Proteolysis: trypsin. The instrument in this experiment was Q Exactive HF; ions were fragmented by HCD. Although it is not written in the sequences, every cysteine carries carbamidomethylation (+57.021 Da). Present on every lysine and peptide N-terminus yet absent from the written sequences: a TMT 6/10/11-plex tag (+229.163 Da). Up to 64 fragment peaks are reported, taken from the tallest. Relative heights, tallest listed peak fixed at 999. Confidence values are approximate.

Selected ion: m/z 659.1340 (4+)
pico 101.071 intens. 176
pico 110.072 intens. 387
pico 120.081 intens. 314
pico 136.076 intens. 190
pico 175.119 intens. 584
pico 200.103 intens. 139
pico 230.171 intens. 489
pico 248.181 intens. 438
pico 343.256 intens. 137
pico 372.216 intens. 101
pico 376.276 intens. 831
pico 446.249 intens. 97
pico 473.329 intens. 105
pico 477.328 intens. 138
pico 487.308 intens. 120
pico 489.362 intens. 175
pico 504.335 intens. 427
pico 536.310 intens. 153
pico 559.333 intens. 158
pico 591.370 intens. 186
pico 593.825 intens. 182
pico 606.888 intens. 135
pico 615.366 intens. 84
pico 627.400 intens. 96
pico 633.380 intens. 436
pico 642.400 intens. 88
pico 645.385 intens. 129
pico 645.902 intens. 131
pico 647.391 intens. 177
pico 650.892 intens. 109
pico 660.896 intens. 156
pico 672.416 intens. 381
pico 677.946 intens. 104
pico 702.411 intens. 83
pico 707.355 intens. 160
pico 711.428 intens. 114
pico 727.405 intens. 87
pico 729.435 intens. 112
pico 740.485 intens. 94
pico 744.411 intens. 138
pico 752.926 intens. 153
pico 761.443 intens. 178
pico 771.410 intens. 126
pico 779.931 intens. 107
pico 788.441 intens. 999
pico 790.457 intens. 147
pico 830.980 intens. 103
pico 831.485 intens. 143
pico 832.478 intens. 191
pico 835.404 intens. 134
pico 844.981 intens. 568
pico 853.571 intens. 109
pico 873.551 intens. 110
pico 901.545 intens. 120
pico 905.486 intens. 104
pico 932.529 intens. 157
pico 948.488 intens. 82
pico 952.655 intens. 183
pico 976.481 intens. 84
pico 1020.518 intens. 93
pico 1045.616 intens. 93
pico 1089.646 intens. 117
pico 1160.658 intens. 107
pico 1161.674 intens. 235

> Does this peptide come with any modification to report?
No reportable modification.

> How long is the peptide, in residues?
Length: 21 residues.

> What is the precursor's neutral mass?
2632.507 Da, i.e. (m/z − 1.00728) × 4.

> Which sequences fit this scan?
GLGAVILVHAENGDLIAQEQK (prob. 99%)

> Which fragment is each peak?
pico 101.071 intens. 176 Imm-Q
pico 110.072 intens. 387 Imm-H
pico 120.081 intens. 314 ?
pico 136.076 intens. 190 ?
pico 175.119 intens. 584 ?
pico 200.103 intens. 139 internal-AQ
pico 230.171 intens. 489 tag ion
pico 248.181 intens. 438 ?
pico 343.256 intens. 137 ?
pico 372.216 intens. 101 y(4)-H2O++
pico 376.276 intens. 831 y(1)
pico 446.249 intens. 97 ?
pico 473.329 intens. 105 ?
pico 477.328 intens. 138 ?
pico 487.308 intens. 120 y(2)-NH3
pico 489.362 intens. 175 ?
pico 504.335 intens. 427 y(2)
pico 536.310 intens. 153 ?
pico 559.333 intens. 158 ?
pico 591.370 intens. 186 ?
pico 593.825 intens. 182 ?
pico 606.888 intens. 135 ?
pico 615.366 intens. 84 y(3)-H2O
pico 627.400 intens. 96 b(5)
pico 633.380 intens. 436 y(3)
pico 642.400 intens. 88 ?
pico 645.385 intens. 129 b(11)++
pico 645.902 intens. 131 ?
pico 647.391 intens. 177 ?
pico 650.892 intens. 109 ?
pico 660.896 intens. 156 ?
pico 672.416 intens. 381 ?
pico 677.946 intens. 104 ?
pico 702.411 intens. 83 b(12)++
pico 707.355 intens. 160 ?
pico 711.428 intens. 114 ?
pico 727.405 intens. 87 ?
pico 729.435 intens. 112 ?
pico 740.485 intens. 94 b(6)
pico 744.411 intens. 138 y(4)-NH3
pico 752.926 intens. 153 ?
pico 761.443 intens. 178 y(4)
pico 771.410 intens. 126 ?
pico 779.931 intens. 107 b(14)-NH3++
pico 788.441 intens. 999 b(14)++
pico 790.457 intens. 147 ?
pico 830.980 intens. 103 ?
pico 831.485 intens. 143 ?
pico 832.478 intens. 191 y(5)
pico 835.404 intens. 134 ?
pico 844.981 intens. 568 b(15)++
pico 853.571 intens. 109 b(7)
pico 873.551 intens. 110 ?
pico 901.545 intens. 120 ?
pico 905.486 intens. 104 ?
pico 932.529 intens. 157 ?
pico 948.488 intens. 82 ?
pico 952.655 intens. 183 b(8)
pico 976.481 intens. 84 ?
pico 1020.518 intens. 93 ?
pico 1045.616 intens. 93 ?
pico 1089.646 intens. 117 ?
pico 1160.658 intens. 107 ?
pico 1161.674 intens. 235 ?
Looks chimeric with: SELIPYLVR, 2+, precursor 659.90. Ions: 175.119 y(1); 446.249 b(2); 559.333 b(3); 647.391 y(5); 672.416 b(4); 873.551 y(7); 932.529 b(6); 1045.616 b(7)